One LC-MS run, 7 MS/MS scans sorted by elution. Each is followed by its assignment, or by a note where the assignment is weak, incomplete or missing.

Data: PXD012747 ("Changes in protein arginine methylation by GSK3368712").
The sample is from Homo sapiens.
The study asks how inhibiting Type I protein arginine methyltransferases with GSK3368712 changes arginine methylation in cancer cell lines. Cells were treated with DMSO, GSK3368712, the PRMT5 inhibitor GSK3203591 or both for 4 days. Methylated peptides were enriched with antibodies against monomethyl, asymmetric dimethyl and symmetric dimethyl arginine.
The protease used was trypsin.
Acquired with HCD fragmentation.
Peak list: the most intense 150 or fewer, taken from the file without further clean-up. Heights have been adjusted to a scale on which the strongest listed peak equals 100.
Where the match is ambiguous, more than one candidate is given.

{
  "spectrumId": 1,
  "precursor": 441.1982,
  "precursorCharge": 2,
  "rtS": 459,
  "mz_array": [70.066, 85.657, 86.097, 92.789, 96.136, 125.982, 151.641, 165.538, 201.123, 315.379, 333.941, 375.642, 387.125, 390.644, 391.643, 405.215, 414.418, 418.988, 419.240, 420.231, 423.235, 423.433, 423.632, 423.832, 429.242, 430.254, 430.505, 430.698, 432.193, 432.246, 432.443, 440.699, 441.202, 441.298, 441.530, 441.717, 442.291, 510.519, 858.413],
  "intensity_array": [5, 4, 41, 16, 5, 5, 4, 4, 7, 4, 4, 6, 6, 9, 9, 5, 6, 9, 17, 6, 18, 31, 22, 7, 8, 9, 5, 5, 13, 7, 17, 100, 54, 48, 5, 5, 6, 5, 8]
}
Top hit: not identified
Precursor neutral mass: 880.382 Da

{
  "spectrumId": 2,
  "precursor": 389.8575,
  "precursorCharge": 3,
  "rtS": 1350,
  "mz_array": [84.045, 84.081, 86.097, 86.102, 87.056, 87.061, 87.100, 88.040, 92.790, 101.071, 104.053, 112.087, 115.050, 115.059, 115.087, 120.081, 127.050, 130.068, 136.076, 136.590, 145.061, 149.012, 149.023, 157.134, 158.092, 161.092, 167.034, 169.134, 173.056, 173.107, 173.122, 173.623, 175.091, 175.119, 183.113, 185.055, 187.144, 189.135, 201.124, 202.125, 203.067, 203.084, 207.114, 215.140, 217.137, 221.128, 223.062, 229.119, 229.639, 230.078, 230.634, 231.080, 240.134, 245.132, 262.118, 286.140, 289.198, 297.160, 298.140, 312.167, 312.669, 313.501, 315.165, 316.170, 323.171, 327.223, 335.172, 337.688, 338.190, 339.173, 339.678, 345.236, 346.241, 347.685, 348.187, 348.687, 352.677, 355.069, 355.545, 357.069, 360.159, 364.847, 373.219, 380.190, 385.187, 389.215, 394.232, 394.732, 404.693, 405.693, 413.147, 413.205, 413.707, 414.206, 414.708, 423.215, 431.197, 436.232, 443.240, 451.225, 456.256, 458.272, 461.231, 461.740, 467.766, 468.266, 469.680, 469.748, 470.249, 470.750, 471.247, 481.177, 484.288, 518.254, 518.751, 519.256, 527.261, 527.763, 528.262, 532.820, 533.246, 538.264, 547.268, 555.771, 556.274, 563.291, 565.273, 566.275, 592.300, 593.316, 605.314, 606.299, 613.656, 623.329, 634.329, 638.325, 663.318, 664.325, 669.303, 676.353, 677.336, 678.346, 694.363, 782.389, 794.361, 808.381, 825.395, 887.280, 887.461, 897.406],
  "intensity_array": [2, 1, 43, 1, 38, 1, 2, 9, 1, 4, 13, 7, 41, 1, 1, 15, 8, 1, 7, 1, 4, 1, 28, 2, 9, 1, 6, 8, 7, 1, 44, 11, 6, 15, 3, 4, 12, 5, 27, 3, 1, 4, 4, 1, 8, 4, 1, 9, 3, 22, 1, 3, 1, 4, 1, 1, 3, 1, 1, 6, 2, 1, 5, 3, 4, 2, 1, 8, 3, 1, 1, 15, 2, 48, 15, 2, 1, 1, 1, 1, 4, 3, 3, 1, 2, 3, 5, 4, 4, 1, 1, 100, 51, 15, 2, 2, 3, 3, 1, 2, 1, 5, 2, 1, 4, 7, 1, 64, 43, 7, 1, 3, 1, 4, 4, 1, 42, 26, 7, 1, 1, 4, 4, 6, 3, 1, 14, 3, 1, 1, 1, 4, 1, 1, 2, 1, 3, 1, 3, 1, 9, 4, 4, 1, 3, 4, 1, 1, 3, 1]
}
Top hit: GGDLMAYDR(me)R (confidence 98%)
Precursor mass error: +0.4 ppm
Explained intensity: 76%
Cleavages seen: 9 of 9
Protein's organism: Homo sapiens
Precursor neutral mass: 1166.551 Da
Order taken from the database: none
Peak assignments: 175.119 [y1], 345.236 [y2], 173.122 [y2^2], 230.634 [y3^2], 623.329 [y4], 312.167 [y4^2], 694.363 [y5], 347.685 [y5^2], 413.205 [y6^2], 469.748 [y7^2], 313.501 [y7^3], 527.261 [y8^2], 555.771 [y9^2], 115.050 [b2], 230.078 [b3], 158.092 [y1-NH3], 327.223 [y2-H2O], 443.240 [y3-NH3], 605.314 [y4-H2O], 606.299 [y4-NH3], 676.353 [y5-H2O], 677.336 [y5-NH3], 339.173 [y5-NH3^2], 808.381 [y6-NH3], 404.693 [y6-NH3^2], 461.231 [y7-NH3^2], 518.254 [y8-H2O^2], 518.751 [y8-NH3^2], 87.056 [a2], 145.061 [int(GD-CO)], 173.056 [int(GD)], 175.091 [int(MA-CO)], 201.124 [int(DL-CO)], 203.084 [int(MA)], 217.137 [int(LM-CO)], 229.119 [int(DL)], 245.132 [int(LM)], 286.140 [int(GDL)], 316.170 [int(LMA)], 360.159 [int(DLM)], 431.197 [int(DLMA)], 481.177 [int(MAYD)], 86.097 [imm(L/I)], 88.040 [imm(D)], 104.053 [imm(M)], 112.087 [imm(R-NH3)], 136.076 [imm(Y)], 173.623 [y2^2 M+1], 202.125 [int(DL-CO) M+1], 231.080 [b3 M+1], 312.669 [y4^2 M+1], 346.241 [y2 M+1], 348.187 [y5^2 M+1], 348.687 [y5^2 M+2], 413.707 [y6^2 M+1], 414.206 [y6^2 M+2], 414.708 [y6^2 M+3], 470.249 [y7^2 M+1], 470.750 [y7^2 M+2], 471.247 [y7^2 M+3], 519.256 [y8-NH3^2 M+1], 527.763 [y8^2 M+1], 528.262 [y8^2 M+2], 556.274 [y9^2 M+1]

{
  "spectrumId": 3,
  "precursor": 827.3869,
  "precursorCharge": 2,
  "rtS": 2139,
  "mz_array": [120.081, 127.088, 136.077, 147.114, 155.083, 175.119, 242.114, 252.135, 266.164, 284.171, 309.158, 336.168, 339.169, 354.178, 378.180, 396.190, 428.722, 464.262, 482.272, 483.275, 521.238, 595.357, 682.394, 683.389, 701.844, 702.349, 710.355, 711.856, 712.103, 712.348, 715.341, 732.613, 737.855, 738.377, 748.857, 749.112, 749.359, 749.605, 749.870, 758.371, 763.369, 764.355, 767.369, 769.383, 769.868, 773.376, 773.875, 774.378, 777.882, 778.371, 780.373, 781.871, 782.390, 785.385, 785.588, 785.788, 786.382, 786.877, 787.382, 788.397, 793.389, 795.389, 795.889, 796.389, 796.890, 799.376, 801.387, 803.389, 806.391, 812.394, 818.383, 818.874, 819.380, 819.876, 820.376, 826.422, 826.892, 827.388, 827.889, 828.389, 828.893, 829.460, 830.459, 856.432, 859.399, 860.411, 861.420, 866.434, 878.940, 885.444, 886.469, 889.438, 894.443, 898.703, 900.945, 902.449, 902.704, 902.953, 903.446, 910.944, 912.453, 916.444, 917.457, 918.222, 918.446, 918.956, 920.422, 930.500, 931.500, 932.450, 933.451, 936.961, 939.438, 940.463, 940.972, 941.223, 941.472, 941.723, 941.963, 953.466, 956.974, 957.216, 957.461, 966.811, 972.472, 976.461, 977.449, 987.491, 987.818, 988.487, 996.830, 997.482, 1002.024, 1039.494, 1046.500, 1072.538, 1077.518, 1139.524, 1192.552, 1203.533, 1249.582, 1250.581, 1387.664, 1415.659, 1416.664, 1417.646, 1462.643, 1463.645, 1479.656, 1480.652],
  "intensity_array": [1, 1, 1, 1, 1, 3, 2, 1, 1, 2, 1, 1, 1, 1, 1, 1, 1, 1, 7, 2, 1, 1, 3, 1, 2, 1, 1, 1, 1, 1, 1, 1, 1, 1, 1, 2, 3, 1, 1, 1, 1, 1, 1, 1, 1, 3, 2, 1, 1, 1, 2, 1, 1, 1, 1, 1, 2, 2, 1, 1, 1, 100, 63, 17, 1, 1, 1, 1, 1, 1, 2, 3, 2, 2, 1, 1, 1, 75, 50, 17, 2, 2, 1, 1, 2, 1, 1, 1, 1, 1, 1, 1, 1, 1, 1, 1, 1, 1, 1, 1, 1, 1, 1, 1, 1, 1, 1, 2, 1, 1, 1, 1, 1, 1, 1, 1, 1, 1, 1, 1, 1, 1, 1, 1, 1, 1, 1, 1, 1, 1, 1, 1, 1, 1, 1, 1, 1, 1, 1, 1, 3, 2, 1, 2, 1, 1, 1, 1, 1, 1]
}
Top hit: SM(ox)R(me)GGYIGSTYFER (confidence 90%)
Precursor mass error: -1.5 ppm
Explained intensity: 63%
Cleavages seen: 8 of 13
Protein's organism: Homo sapiens
Precursor neutral mass: 1652.759 Da
Order taken from the database: S1-M2, G5-Y6, G8-S9, T10-Y11, F12-E13
Peak assignments: 175.119 [y1], 715.341 [y5], 859.399 [y7], 972.472 [y8], 1192.552 [y10], 1249.582 [y11], 710.355 [y12^2], 795.389 [b7], 939.438 [b9], 1203.533 [b11], 1479.656 [b13], 701.844 [y12-NH3^2], 1415.659 [b13-CH4SO], 1462.643 [b13-NH3], 818.383 [precursor-H2O^2], 818.874 [precursor-NH3^2], 827.388 [precursor^2], 120.081 [imm(F)], 136.077 [imm(Y)], 702.349 [y12-NH3^2 M+1], 796.389 [b7 M+1], 819.380 [precursor-NH3^2 M+1], 819.876 [precursor-NH3^2 M+2], 820.376 [precursor-NH3^2 M+3], 827.889 [precursor^2 M+1], 828.389 [precursor^2 M+2], 828.893 [precursor^2 M+3], 1250.581 [y11 M+1], 1416.664 [b13-CH4SO M+1], 1463.645 [b13-NH3 M+1], 1480.652 [b13 M+1]

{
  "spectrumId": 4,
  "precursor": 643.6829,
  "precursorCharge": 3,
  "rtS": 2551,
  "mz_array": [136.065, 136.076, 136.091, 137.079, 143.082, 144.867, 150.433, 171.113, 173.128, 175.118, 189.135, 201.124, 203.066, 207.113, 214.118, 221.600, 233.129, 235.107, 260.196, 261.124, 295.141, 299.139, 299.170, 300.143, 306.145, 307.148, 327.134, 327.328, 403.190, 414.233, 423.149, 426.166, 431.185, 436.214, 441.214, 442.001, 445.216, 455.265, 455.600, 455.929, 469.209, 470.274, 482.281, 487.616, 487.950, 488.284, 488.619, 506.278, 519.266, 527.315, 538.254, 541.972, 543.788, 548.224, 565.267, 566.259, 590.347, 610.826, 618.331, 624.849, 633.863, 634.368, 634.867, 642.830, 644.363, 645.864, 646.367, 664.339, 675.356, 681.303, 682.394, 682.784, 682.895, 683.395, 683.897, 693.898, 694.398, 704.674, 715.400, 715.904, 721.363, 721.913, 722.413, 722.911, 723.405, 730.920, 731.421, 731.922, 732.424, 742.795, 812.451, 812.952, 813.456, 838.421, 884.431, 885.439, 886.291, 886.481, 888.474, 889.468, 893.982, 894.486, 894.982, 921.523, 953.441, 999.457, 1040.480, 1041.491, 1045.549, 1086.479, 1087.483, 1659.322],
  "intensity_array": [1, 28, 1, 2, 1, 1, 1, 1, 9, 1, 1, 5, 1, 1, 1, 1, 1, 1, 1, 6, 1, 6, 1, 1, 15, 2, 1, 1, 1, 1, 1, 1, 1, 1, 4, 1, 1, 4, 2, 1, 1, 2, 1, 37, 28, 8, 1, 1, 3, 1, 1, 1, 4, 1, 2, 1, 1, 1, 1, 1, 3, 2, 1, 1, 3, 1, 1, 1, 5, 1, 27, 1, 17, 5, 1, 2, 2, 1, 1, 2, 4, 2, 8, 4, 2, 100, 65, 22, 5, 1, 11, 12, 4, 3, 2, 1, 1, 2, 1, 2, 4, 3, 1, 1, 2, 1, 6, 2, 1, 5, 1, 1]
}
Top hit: AAYYPPSQIAQLRPSPR(me) (confidence 60%); AAYYPPSQIAQLR(me)PSPR (confidence 30%)
Protein's organism: Homo sapiens
Precursor neutral mass: 1928.027 Da
Peak assignments (first sequence): 189.135 [y1], 470.274 [y4], 590.347 [y10^2], 633.863 [y11^2], 682.394 [y12^2], 730.920 [y13^2], 812.451 [y14^2], 541.972 [y14^3], 893.982 [y15^2], 143.082 [b2], 306.145 [b3], 469.209 [b4], 566.259 [b5], 921.523 [y8-NH3], 721.913 [y13-H2O^2], 722.413 [y13-NH3^2], 441.214 [a4], 207.113 [int(AY-CO)], 233.129 [int(YP-CO)], 235.107 [int(AY)], 261.124 [int(YP)], 299.139 [int(YY-CO)], 327.134 [int(YY)], 136.076 [imm(Y)], 137.079 [imm(Y) M+1], 300.143 [int(YY-CO) M+1], 307.148 [b3 M+1], 634.368 [y11^2 M+1], 634.867 [y11^2 M+2], 682.895 [y12^2 M+1], 683.395 [y12^2 M+2], 683.897 [y12^2 M+3], 722.911 [y13-NH3^2 M+1], 731.421 [y13^2 M+1], 731.922 [y13^2 M+2], 732.424 [y13^2 M+3], 812.952 [y14^2 M+1], 813.456 [y14^2 M+2], 894.486 [y15^2 M+1], 894.982 [y15^2 M+2]

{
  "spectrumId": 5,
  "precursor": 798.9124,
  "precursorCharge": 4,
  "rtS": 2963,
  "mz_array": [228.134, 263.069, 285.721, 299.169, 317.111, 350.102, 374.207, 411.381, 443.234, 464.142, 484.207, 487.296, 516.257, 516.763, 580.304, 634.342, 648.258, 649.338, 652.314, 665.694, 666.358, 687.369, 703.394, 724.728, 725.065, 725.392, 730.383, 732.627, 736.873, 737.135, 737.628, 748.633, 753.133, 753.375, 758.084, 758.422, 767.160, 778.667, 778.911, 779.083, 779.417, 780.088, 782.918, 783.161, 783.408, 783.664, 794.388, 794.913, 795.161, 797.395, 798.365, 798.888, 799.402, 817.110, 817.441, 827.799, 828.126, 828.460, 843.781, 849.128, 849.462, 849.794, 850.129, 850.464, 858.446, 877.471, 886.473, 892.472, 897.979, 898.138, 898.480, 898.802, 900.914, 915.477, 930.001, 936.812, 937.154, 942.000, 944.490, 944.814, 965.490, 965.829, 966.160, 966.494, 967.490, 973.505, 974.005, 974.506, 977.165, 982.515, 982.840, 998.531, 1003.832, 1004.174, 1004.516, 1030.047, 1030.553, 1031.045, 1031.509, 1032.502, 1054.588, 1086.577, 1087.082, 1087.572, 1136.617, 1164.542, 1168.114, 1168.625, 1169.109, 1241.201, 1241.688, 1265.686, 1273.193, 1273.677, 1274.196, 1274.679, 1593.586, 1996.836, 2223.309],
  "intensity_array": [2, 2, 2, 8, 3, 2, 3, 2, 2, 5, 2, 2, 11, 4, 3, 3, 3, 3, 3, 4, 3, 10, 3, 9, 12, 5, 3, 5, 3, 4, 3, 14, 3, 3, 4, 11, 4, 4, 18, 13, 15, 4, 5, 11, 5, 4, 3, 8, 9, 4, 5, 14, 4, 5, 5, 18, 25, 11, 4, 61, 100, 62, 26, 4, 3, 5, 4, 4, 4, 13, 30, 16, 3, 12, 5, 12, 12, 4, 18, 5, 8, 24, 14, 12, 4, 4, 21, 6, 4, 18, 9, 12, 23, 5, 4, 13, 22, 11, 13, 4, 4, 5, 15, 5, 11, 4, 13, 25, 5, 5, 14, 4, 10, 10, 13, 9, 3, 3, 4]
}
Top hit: ALNSDM(ox)PLYILSSSQGR(me)GLKPHYAQLM(ox)R (confidence 90%)
Precursor mass error: -0.5 ppm
Explained intensity: 50%
Cleavages seen: 12 of 27
Protein's organism: Homo sapiens
Precursor neutral mass: 3191.620 Da
Order taken from the database: A1-N3, S4-D5, P7-L8, S14-L19, P21-Y23, A24-R28
Peak assignments: 634.342 [y5], 1031.509 [y8], 516.257 [y8^2], 580.304 [y9^2], 886.473 [y15^2], 930.001 [y16^2], 973.505 [y17^2], 649.338 [y17^3], 1030.047 [y18^2], 1086.577 [y19^2], 724.728 [y19^3], 1168.114 [y20^2], 779.083 [y20^3], 1273.193 [y22^2], 849.128 [y22^3], 898.138 [y23^3], 965.490 [y25^3], 299.169 [b3], 648.258 [b6], 877.471 [y15-H2O^2], 1054.588 [y19-CH4SO^2], 484.207 [b5-NH3], 782.918 [precursor-CH4SO^4], 317.111 [int(NSD)], 350.102 [int(SDM(ox))], 374.207 [int(PLY)], 443.234 [int(SQGR(me))], 464.142 [int(NSDM(ox))], 516.763 [y8^2 M+1], 725.065 [y19^3 M+1], 779.417 [y20^3 M+1], 849.462 [y22^3 M+1], 849.794 [y22^3 M+2], 850.129 [y22^3 M+3], 898.480 [y23^3 M+1], 965.829 [y25^3 M+1], 966.160 [y25^3 M+2], 966.494 [y25^3 M+3], 1030.553 [y18^2 M+1], 1168.625 [y20^2 M+1]

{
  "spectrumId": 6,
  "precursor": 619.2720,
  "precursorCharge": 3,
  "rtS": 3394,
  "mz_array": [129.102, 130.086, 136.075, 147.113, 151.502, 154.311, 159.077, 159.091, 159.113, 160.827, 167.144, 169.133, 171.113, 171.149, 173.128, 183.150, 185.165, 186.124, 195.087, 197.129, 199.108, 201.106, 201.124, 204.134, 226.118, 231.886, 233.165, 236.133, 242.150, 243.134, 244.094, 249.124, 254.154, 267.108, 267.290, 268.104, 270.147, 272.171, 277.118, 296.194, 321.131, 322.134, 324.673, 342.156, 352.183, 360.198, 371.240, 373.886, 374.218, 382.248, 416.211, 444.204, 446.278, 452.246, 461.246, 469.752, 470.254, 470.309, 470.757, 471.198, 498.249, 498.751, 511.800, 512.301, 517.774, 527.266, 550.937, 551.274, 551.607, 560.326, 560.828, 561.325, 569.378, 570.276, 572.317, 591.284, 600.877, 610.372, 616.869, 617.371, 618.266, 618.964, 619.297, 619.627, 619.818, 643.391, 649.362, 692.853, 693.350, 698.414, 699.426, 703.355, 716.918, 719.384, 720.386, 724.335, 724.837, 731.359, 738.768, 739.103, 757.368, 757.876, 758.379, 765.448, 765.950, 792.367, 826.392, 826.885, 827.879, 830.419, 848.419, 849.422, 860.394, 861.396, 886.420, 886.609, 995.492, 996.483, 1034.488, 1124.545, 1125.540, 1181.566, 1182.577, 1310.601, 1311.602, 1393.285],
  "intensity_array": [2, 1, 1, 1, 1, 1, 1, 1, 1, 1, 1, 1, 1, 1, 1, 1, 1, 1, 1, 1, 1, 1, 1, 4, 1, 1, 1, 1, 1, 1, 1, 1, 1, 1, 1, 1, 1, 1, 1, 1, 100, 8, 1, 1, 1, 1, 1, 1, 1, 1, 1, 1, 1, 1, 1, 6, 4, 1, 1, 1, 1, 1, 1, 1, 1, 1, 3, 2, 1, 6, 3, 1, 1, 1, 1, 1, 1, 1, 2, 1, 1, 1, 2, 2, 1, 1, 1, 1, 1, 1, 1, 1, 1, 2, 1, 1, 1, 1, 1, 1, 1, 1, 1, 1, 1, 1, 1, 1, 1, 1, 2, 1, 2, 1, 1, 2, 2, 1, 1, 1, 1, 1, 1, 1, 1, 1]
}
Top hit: unidentified
Precursor neutral mass: 1854.794 Da

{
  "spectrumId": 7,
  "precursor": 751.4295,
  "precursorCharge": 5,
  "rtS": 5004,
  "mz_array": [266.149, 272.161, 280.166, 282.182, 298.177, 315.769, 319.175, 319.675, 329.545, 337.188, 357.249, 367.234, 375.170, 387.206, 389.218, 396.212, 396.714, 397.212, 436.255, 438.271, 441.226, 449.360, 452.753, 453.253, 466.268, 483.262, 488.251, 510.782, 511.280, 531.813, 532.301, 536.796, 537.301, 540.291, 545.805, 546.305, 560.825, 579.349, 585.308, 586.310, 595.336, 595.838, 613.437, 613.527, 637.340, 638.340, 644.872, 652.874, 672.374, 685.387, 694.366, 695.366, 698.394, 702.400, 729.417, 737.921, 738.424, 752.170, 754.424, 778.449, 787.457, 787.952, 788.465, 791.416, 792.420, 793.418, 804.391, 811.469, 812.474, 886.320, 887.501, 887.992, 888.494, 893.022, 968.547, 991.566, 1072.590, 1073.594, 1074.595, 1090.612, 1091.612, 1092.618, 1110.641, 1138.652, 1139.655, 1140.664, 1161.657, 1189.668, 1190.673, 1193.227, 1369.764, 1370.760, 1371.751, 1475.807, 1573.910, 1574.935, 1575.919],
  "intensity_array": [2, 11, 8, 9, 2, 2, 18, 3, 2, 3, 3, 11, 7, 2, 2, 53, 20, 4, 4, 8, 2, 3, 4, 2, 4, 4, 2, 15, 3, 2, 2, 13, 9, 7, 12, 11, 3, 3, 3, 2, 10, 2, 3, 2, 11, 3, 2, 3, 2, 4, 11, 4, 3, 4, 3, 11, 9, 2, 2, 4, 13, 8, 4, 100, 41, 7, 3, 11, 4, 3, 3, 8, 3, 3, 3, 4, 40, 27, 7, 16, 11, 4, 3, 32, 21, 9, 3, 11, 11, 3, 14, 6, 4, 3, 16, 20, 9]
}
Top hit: VATLPLSSR(me)AGAPPAAVPIINM(ox)ILPTVPALPGPGPGPGR (confidence 90%)
Precursor mass error: -1.7 ppm
Explained intensity: 75%
Cleavages seen: 13 of 38
Protein's organism: Homo sapiens
Precursor neutral mass: 3752.111 Da
Order taken from the database: V1-T3, L4-A12, P13-A15, P18-L24, P25-V27, P28-A29, P35-R39
Peak assignments: 483.262 [y5], 540.291 [y6], 637.340 [y7], 319.175 [y7^2], 694.366 [y8], 791.416 [y9], 396.212 [y9^2], 452.753 [y10^2], 1072.590 [y12], 536.796 [y12^2], 1369.764 [y15], 685.387 [y15^2], 1090.612 [y22^2], 272.161 [b3], 1138.652 [b12], 702.400 [b15^2], 737.921 [b16^2], 1573.910 [b17], 787.457 [b17^2], 367.234 [b4-H2O], 560.825 [b12-H2O^2], 729.417 [b16-NH3^2], 778.449 [b17-H2O^2], 266.149 [int(APP)], 280.166 [int(PLS-H2O)], 282.182 [int(PAL)], 298.177 [int(PLS)], 337.188 [int(APPA)], 375.170 [int(INM(ox))], 436.255 [int(PPAAV)], 438.271 [int(PIIN)], 466.268 [int(PTVPA)], 488.251 [int(IINM(ox))], 579.349 [int(PTVPAL)], 585.308 [int(PIINM(ox))], 698.394 [int(PIINM(ox)I)], 319.675 [y7^2 M+1], 396.714 [y9^2 M+1], 397.212 [y9^2 M+2], 453.253 [y10^2 M+1], 537.301 [y12^2 M+1], 586.310 [int(PIINM(ox)) M+1], 638.340 [y7 M+1], 695.366 [y8 M+1], 738.424 [b16^2 M+1], 787.952 [b17^2 M+1], 792.420 [y9 M+1], 793.418 [y9 M+2], 1073.594 [y12 M+1], 1074.595 [y12 M+2], 1139.655 [b12 M+1], 1140.664 [b12 M+2], 1370.760 [y15 M+1]